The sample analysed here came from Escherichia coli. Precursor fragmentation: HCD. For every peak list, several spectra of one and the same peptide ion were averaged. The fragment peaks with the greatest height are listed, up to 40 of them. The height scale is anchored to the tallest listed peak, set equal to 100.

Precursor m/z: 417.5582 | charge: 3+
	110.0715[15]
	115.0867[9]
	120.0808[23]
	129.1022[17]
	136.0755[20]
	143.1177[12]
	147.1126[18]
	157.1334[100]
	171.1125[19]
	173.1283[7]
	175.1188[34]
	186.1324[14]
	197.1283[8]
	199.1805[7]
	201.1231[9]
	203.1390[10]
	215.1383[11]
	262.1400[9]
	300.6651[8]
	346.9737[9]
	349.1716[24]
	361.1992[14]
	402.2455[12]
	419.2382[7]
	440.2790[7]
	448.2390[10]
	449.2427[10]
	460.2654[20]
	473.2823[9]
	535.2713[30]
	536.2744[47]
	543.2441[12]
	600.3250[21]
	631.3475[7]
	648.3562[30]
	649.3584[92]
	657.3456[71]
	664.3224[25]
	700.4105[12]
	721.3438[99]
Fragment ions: y1 = 175.1188, H immonium = 110.0715, y6 = 700.4105, y3 = 402.2455, y4 = 473.2823, y7^2+ = 419.2382
Ranked matches:
#1 NDIAHNLAQVR, 0.90
Mods: none
Explained intensity: 10%
Cleavages seen: 5 of 10
Species: Escherichia coli